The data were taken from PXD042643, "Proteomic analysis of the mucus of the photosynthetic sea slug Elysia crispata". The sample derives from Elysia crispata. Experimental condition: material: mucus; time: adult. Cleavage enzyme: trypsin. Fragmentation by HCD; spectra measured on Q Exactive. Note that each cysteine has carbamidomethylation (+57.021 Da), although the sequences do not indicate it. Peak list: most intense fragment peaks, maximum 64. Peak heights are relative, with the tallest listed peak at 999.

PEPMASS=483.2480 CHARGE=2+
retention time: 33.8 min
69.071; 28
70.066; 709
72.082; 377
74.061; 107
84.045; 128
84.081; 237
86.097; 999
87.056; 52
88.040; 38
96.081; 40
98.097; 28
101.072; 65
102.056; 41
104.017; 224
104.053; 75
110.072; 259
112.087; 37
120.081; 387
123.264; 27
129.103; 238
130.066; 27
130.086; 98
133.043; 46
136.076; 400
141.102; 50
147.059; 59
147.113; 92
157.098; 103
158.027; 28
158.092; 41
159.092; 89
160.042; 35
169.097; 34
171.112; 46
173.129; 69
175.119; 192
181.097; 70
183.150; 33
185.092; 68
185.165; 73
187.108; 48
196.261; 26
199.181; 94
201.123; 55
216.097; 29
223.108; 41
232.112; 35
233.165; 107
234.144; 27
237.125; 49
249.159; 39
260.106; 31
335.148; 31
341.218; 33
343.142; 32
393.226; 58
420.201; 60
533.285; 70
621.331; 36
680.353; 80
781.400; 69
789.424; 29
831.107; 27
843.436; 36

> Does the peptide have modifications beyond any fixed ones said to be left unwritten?
None.

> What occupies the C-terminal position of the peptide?
Arginine, written R.

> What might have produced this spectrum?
{"SPTFINMR": "very high, 99%"}

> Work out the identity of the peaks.
imm P at 70.066, imm T at 74.061, imm L/I at 86.097, imm N at 87.056, imm M at 104.053, imm R-NH3 at 112.087, imm F at 120.081, a2 at 157.098, y1-NH3 at 158.092, y1 at 175.119, b2 at 185.092, y3 at 420.201, y4 at 533.285, y5 at 680.353, y6 at 781.400

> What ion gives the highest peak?
The identity of the m/z 86.097 peak is imm L/I: the immonium ion of leucine or isoleucine.

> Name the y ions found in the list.
y1, y3, y4, y5 and y6.